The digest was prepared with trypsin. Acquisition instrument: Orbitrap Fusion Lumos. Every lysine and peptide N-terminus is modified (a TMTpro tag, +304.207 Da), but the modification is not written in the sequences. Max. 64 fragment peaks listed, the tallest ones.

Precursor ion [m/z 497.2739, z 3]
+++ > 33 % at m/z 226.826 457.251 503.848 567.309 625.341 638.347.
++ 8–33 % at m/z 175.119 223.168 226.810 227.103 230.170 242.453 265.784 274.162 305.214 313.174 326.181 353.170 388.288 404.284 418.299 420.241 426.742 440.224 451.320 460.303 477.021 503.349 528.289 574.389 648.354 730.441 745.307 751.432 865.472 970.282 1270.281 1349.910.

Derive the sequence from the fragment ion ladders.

The precursor appears at m/z 497.2739 with charge 3+; its neutral mass is 1488.800 Da.

Start at 19.018 (water plus a proton) and follow the y series from the C-terminus:
y1 175.119: +156.101 = R
y 457.251: +282.132 = a gap (residues unknown)
y 528.289: +71.038 = A
y 625.341: +97.052 = P
The gap from the last y ion to the whole peptide (MH+) is 864.47, which corresponds to a gap (residues unknown)

b series read N-terminus first; origin at a proton (1.007):
b1 420.241: +419.234 = tentatively D, after taking off the terminal +304.21
b2 567.309: +147.068 = F
b3 638.347: +71.038 = A
b4 751.432: +113.085 = L/I
b5 865.472: +114.040 = N

Partial sequence: {419.234}FALNPA{282.132}R. Leu and Ile weigh the same, so both are written L.

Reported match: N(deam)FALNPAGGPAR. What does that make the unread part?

- (tmtpro)-N(deam): calculated 419.234, observed 419.234
- GGPA: calculated 282.133, observed 282.132
Calculated mass 1488.801 Da; observed 1488.800 Da.

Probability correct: 99%
Identified fragments:
625.341	y7
638.347	b3
567.309	b2
457.251	y5
420.241	b1
313.174	y7(2+)
751.432	b4
528.289	y6
305.214	tag ion
175.119	y1
865.472	b5
326.181	y3-NH3
440.224	y5-NH3
426.742	y9(2+)